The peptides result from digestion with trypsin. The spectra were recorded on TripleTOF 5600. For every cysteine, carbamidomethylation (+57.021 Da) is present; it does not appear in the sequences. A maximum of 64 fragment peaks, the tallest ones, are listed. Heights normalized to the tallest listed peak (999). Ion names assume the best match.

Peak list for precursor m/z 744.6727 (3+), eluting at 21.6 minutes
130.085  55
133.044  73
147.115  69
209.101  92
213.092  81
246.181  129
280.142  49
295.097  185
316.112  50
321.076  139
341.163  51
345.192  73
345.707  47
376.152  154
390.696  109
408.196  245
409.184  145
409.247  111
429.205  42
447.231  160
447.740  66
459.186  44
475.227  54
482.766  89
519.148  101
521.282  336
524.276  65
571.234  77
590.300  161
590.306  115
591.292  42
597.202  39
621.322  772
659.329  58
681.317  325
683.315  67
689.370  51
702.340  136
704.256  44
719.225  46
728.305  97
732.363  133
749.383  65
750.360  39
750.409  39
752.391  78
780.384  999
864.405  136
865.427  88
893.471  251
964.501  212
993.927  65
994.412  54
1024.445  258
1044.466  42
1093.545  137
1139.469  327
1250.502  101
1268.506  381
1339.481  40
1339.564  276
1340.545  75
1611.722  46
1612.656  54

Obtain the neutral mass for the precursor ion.
Neutral mass: 2230.996 Da; formula: (m/z − 1.00728) × 3.

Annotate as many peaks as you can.
y1+ 147.12
y2+ 246.18
y3+ 409.25
y4+ 524.28
y5+ 621.32
y6+ 749.38
y7+ 864.41
y8+ 1024.45
y9+ 1139.47
y10+ 1268.51
y11+ 1339.56
b2+ 209.10
b3+ 280.14
b4+ 408.20
b5+ 521.28
b6+ 681.32
b6++ 341.16
b7+ 780.38
b7++ 390.70
b8+ 893.47
b8++ 447.23
b9+ 964.50
b10+ 1093.55
b17++ 993.93
y1-NH3+ 130.09
y6-NH3+ 732.36
y10-H2O+ 1250.50
a7+ 752.39
internal-AED 316.11
internal-PDY 376.15
internal-DCDQ 519.15
immonium C(cam) 133.04

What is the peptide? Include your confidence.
{"HAAQLCVLAEDCDQPDYVK": "99%"}

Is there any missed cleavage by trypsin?
None were missed.

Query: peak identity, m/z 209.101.
The annotation at m/z 209.101 is b2+, which stands for the first 2 residues (HA), charge 1+.

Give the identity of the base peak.
The ion b7+ accounts for m/z 780.384: the first 7 residues (HAAQLCV), charge 1+.